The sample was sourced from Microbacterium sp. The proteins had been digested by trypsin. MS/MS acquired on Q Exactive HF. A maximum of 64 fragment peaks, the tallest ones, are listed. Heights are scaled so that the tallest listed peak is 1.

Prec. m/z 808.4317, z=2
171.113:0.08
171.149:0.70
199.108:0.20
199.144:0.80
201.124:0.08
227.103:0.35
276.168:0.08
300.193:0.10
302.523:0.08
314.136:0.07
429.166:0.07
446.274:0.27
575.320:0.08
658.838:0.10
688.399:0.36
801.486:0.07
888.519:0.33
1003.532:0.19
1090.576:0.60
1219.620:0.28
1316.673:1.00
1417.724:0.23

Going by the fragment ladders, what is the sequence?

The precursor has m/z 808.4317 and charge 2+, which gives a neutral mass of 1614.849 Da.

Start at 19.018 (water plus a proton) and follow the y series from the C-terminus:
y2 276.168: +257.150 = possibly E + K, or R + T
y4 446.274: +170.106 = possibly A + V, or G + L/I
y5 575.320: +129.046 = E
y6 688.399: +113.079 = L/I
y7 801.486: +113.087 = L/I
y8 888.519: +87.033 = S
y10 1090.576: +202.057 = possibly D + S
y11 1219.620: +129.044 = E
y12 1316.673: +97.053 = P
y13 1417.724: +101.051 = T
From: last y ion; to: whole peptide (MH+); difference: 198.13 = possibly V + V

b ladder, read from the N-terminal end, beginning with a proton (1.007):
b2 199.144: +198.137 = possibly V + V
b3 300.193: +101.049 = T

These singly charged ions give only part of the sequence: (198.137 Da)TPE(202.057 Da)SLLE(170.106 Da)(257.150 Da). I and L are not distinguished.

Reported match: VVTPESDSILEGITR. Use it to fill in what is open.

Gap 198.137 -> VV (198.137)
Gap 202.057 -> SD (202.059)
Gap 170.106 -> GI (170.106)
Gap 257.150 -> TR (257.149)
Total: 1614.846 Da calculated, 1614.849 Da from the precursor.

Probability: 0.99
Peaks accounted for: 171.113 [int(GI)], 171.149 [a2], 199.108 [int(TP)], 199.144 [b2], 201.124 [int(VT)], 227.103 [int(PE)], 276.168 [y2], 300.193 [b3], 314.136 [int(PES)], 429.166 [int(PESD)], 446.274 [y4], 575.320 [y5], 658.838 [y12++], 688.399 [y6], 801.486 [y7], 888.519 [y8], 1090.576 [y10], 1219.620 [y11], 1316.673 [y12], 1417.724 [y13]